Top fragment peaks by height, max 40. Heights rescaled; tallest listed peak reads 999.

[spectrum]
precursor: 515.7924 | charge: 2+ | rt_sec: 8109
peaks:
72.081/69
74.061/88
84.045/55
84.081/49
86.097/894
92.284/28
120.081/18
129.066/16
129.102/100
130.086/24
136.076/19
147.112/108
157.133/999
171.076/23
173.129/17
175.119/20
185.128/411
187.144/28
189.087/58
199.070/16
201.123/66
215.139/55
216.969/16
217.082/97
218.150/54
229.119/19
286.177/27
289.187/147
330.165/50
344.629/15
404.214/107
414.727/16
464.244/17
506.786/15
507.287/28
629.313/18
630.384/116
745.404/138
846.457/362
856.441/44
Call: ALTDLLDAAK [secure, 99%]
Calculated monoisotopic mass: 1029.5706 Da; Error: -0.4 ppm; Explained intensity: 91%; Backbone bonds with an ion: 7 of 9; Observed mass: 1029.570 Da; Residues the ladder does not order: A1-L2
Peak labels:
74.061,immonium T
84.081,immonium K-NH3
86.097,immonium L/I
129.102,y1-H2O
130.086,y1-NH3
147.112,y1
157.133,a2
185.128,b2
187.144,internal LT-CO
189.087,internal TD-CO
199.070,internal TD-H2O
201.123,y2-NH3
215.139,internal LT
217.082,internal TD
218.150,y2
229.119,internal DL
286.177,b3
289.187,y3
330.165,internal LTD
404.214,y4
414.727,y8-H2O++
506.786,precursor-H2O++
630.384,y6
745.404,y7
846.457,y8

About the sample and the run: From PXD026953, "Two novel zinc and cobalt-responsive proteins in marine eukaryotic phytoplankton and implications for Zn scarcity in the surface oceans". Sample conditions: organism: Thalassiosira pseudonana; strain: CCMP1335; material: whole cells; treatment: zinc added (no cobalt); time: log phase; medium: EDTA-buffered trace metal seawater medium. Protease: trypsin. Which instrument? Q Exactive.